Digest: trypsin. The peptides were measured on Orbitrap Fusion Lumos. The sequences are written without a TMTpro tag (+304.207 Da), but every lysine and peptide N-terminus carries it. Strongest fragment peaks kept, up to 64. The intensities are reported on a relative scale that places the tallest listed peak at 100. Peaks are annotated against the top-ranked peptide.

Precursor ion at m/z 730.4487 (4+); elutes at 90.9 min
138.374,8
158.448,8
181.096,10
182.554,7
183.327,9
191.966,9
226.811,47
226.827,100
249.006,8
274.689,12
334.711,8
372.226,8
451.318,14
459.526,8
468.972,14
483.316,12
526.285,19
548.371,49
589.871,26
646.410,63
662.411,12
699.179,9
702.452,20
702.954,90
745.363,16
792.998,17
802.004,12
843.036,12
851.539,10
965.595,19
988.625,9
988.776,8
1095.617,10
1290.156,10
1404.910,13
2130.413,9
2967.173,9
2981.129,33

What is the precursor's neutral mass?
The calculation (m/z − 1.00728) × 4 returns 2917.766 Da.

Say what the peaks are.
y1 451.318
y2 548.371
y2^2+ 274.689
y3 662.411
b3^2+ 483.316
b6^2+ 589.871
b7^2+ 646.410
b8 1404.910
b8^2+ 702.954
b10^2+ 802.004
b11^2+ 851.539
b13^2+ 965.595
b10-H2O^2+ 792.998
internal PTVLD 526.285

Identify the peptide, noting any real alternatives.
LKDGVGLLPTVLDVVENPK
Chance of being right: 99%

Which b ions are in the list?
b3, b6, b7, b8, b10, b11 and b13.